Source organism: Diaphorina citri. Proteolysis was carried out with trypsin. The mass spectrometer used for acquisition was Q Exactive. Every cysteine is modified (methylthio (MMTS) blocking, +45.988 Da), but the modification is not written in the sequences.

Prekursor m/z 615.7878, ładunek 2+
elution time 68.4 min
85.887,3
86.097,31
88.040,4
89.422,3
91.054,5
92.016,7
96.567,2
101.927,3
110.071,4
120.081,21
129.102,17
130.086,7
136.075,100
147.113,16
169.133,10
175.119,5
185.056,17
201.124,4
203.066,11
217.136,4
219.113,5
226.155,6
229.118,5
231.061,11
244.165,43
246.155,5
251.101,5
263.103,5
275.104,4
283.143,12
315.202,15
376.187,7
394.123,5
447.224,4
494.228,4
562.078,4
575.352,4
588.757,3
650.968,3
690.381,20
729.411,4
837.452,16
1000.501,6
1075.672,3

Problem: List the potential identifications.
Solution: DDYFDLFAPK
Certainty: 99%
Other contenders: none close

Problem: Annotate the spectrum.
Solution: imm(L/I) at 86.097, a1 at 88.040, imm(F) at 120.081, y1-H2O at 129.102, y1-NH3 at 130.086, imm(Y) at 136.075, y1 at 147.113, int. DL-CO at 201.124, a2 at 203.066, int. FA at 219.113, y2-H2O at 226.155, int. DL at 229.118, b2 at 231.061, y2 at 244.165, int. FD at 263.103, y3 at 315.202, int. FDL at 376.187, b3 at 394.123, int. DLFA at 447.224, y5 at 575.352, y6 at 690.381, y7 at 837.452, y8 at 1000.501

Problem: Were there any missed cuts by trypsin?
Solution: No missed cleavages.

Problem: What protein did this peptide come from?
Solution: Leupaxin isoform X1 (LOC103507300, A0A3Q0IUG5), residues 442 to 451.

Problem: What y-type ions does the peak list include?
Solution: y1, y2, y3, y5, y6, y7 and y8.

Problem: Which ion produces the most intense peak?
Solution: m/z 136.075 represents imm(Y), namely the immonium ion of tyrosine.